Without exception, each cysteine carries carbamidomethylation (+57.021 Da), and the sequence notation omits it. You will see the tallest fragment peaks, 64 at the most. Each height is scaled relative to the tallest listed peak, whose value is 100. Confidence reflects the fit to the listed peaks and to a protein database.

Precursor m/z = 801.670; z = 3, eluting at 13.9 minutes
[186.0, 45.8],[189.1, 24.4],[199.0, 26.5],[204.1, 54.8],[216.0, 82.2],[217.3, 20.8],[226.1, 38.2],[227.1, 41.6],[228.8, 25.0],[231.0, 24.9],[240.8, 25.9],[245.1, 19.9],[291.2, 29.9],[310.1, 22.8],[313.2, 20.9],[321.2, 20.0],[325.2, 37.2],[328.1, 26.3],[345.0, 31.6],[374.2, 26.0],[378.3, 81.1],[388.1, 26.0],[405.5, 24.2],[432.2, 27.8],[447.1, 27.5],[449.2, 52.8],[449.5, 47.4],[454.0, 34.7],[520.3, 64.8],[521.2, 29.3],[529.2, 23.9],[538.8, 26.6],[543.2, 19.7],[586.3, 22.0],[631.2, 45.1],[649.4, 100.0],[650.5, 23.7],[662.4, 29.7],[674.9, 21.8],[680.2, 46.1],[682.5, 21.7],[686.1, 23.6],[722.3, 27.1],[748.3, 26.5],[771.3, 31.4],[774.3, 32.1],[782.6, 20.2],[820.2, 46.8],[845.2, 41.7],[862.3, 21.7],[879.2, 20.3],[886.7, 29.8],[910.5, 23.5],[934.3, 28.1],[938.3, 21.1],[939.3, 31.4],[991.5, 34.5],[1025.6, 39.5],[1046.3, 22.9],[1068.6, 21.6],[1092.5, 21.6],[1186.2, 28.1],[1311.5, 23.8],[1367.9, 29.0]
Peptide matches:
* SKFDSDEEEEDTENVEAASSGK - secure
PTMs: none
Calculated monoisotopic mass: 2401.9881 Da
Cleavages seen: 14 of 21
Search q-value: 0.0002
From protein: Arginine/serine-rich protein PNISR (PNISR, Q8TF01)
Protein positions: 286-307
Order not shown by the fragments: S1-K2, F3-D6, E9-D11, G21-K22
Matched peaks: 186.0 = y2-H2O | 204.1 = y2 | 216.0 = b2 | 291.2 = y3 | 325.2 = y7++ | 378.3 = y4 | 405.5 = b7++ | 432.2 = y5-NH3 or y9++ | 449.2 = y5 | 520.3 = y6 | 521.2 = y6 M+1 | 649.4 = y7 | 650.5 = y7 M+1 | 662.4 = b6-H2O | 680.2 = b6 | 748.3 = y8 | 771.3 = b13++ | 862.3 = y9 or y16++ | 938.3 = b8 | 991.5 = y10 | 1092.5 = y11 | 1311.5 = b11

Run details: Derived from Homo sapiens. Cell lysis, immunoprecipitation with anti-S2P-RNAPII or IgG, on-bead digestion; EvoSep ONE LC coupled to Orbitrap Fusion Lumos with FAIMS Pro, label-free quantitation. Conditions of this sample: strain: U2OS; material: cell lysate immunoprecipitate; treatment: neocarzinostatin; time: 2 h; antibody: S2P-RNAPII; extract: immunoprecipitation, on-bead digestion. Protease: trypsin. Note that the data were acquired on Orbitrap Fusion Lumos with HCD fragmentation. Low-resolution MS/MS; allow 0.5 m/z on fragment masses.